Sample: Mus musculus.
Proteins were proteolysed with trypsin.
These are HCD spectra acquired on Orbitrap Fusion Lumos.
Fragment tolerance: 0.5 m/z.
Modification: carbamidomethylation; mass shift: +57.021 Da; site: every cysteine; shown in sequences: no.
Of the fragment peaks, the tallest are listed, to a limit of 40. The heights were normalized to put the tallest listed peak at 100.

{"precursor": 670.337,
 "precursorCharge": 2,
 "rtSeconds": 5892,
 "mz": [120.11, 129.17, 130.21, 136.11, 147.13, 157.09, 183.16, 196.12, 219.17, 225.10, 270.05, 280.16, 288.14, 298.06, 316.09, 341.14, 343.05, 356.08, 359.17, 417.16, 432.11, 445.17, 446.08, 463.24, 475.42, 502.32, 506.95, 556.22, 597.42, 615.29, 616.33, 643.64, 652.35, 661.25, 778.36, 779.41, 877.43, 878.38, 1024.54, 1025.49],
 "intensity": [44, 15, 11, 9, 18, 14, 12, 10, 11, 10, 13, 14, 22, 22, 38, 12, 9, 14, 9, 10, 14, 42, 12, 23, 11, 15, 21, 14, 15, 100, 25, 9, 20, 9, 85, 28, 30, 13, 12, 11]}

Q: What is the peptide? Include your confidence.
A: EWFVYPGNSLK, 99%

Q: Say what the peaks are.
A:
120.11 imm. F
136.11 imm. Y
147.13 y1
288.14 a2
298.06 b2-H2O
316.09 b2
445.17 b3-H2O
446.08 b3-H2O isotope
463.24 b3
615.29 y6
616.33 y6 isotope
661.25 precursor-H2O++
778.36 y7
779.41 y7 isotope
877.43 y8
878.38 y8 isotope
1024.54 y9

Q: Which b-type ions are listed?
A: b2 and b3.

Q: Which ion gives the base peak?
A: The peak at m/z 615.29 belongs to y6, i.e. the last 6 residues (PGNSLK), charge 1+.

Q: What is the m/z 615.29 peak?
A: Identity of m/z 615.29: y6 - the last 6 residues (PGNSLK), charge 1+.

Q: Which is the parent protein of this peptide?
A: Constitutive coactivator of peroxisome proliferator-activated receptor gamma (Fam120b, Q6RI63), residues 527 to 537.